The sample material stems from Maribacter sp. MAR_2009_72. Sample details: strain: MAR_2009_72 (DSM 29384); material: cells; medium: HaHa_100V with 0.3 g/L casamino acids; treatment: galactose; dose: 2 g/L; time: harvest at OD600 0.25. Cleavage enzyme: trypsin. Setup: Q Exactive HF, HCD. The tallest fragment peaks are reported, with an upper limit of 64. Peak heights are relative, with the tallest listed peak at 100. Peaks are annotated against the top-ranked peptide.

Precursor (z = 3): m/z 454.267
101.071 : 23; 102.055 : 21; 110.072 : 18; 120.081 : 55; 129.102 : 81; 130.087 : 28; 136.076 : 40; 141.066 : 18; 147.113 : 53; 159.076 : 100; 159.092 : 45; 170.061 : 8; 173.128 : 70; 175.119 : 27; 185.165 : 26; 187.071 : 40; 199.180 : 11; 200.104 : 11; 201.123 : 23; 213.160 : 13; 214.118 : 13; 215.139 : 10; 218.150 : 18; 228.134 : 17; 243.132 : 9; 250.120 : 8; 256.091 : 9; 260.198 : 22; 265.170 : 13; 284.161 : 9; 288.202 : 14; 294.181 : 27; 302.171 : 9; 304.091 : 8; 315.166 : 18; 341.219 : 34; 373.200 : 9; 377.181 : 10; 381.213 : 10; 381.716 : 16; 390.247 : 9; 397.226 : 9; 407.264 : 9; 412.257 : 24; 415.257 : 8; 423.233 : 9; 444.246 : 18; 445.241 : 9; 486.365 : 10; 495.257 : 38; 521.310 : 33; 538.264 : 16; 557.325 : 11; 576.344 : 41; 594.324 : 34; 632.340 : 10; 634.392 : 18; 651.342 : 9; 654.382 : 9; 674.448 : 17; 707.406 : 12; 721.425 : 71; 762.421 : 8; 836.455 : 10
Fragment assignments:
147.113 y1+ +K
218.150 y2+ +A
381.213 y3+ +Y
495.257 y4+ +N
594.324 y5+ +V
707.406 y6+ +I
836.455 y7+ +E
213.160 b2+ +IV
341.219 b3+ +Q
412.257 b4+ +A
654.382 b6+ +IE
129.102 y1-H2O+
130.087 y1-NH3+
201.123 y2-NH3+
185.165 a2+
377.181 internal VNY
101.071 Q immonium
102.055 E immonium
136.076 Y immonium
Top candidate: IVQAIEIVNYAK (99%)
Elemental formula: C63H105N15O18
Matched intensity: 35%
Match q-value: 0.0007
Protein match: argininosuccinate synthase (SAMN05192540_0694, A0A1H4K0Z5)
Location: 96-107
Neutral mass: 1359.779 Da
Residues whose order the peaks leave open: I1-V2